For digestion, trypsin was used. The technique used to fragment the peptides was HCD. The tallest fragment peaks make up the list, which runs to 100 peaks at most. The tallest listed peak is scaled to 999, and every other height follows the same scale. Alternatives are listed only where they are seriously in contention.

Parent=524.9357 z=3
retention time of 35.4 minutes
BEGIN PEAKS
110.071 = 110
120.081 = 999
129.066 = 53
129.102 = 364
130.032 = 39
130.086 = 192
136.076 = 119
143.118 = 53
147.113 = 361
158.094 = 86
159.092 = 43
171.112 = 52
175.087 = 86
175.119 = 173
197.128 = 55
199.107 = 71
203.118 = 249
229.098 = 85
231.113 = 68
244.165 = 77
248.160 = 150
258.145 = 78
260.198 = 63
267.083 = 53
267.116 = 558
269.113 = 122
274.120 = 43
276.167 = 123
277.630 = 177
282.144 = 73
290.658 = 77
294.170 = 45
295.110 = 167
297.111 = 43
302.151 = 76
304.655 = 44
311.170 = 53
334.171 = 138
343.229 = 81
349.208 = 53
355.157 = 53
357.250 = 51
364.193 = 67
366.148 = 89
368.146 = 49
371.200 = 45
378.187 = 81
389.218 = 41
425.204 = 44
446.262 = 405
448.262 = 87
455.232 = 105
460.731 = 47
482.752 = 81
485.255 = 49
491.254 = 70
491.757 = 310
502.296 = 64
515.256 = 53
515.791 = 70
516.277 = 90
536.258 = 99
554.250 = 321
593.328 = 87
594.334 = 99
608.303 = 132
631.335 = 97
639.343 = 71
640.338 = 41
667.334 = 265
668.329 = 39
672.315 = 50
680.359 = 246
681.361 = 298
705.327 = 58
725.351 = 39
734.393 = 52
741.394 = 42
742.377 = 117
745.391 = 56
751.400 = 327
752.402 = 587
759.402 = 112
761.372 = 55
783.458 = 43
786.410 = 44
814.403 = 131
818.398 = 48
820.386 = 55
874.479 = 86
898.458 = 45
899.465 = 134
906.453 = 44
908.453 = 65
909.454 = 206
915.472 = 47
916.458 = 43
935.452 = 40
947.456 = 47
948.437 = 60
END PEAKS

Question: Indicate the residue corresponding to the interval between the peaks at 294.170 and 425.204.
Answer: That is a gap of 131.034, so it matches methionine (M) (residue mass 131.040).

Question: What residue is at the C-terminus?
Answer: Lysine (K)

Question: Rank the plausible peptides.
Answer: RHMELFQELNQK
Est. probability: 99%

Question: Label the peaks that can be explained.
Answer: 110.071: immonium H; 120.081: immonium F; 129.102: y1-H2O; 130.086: y1-NH3; 147.113: y1; 258.145: y2-NH3; 269.113: b4-NH3²⁺; 277.630: b4²⁺; 294.170: b2; 334.171: b5²⁺; 371.200: y6-H2O²⁺; 389.218: y3; 425.204: b3; 502.296: y4; 536.258: b8²⁺; 554.250: b4; 631.335: y5; 639.343: a5; 667.334: b5; 705.327: b11-NH3²⁺; 741.394: y6-H2O; 742.377: y6-NH3; 759.402: y6; 786.410: a6; 814.403: b6; 906.453: y7

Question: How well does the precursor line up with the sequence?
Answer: Compared with the calculated m/z (524.9366), the error amounts to -1.6 ppm.

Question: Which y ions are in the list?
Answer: y1, y3, y4, y5, y6 and y7.

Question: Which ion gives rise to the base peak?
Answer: The ion at m/z 120.081 is immonium F, corresponding to the immonium ion of phenylalanine.

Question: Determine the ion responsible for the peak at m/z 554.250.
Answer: mz=554.250; ion=b4; description=the first 4 residues (RHME), charge 1+